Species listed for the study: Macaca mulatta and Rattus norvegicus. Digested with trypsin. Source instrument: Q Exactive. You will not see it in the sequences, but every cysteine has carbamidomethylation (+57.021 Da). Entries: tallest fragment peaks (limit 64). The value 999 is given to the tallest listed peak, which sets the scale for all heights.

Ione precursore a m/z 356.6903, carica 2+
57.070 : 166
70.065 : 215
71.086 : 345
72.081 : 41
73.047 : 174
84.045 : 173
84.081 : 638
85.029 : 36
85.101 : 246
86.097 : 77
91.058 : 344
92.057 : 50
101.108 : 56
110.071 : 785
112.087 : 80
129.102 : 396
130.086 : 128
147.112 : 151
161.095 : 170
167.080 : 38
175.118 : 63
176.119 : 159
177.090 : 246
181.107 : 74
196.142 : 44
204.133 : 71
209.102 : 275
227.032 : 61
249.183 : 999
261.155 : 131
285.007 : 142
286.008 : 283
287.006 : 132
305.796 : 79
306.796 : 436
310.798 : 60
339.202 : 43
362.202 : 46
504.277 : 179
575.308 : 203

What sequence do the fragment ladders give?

The neutral mass is 711.366 Da for the 2+ precursor at m/z 356.6903.

y-ion series, C-terminus onward, starting at 19.018 (water plus a proton):
y1 147.112: +128.094 = K
y2 204.133: +57.021 = G
y3 261.155: +57.022 = G
y4 362.202: +101.047 = T
y6 504.277: +142.075 = perhaps A + A
y7 575.308: +71.031 = A
Interval from the last y ion to the full peptide (MH+): 137.07 = H

So far the sequence reads HA<142.075>TGGK, with masses in place of the unread parts.

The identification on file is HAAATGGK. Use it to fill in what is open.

AA accounts for the 142.075 gap (calc. 142.074).
The peptide's calculated mass is 711.366 Da.

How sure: 0.99
Peak assignments: imm H 110.071 | imm K-NH3 84.081 | y1-H2O+ 129.102 | b2+ 209.102 | y7+ 575.308 | y6+ 504.277 | y1+ 147.112 | y3+ 261.155 | y1-NH3+ 130.086 | a2+ 181.107 | y2+ 204.133 | imm K 101.108 | y4+ 362.202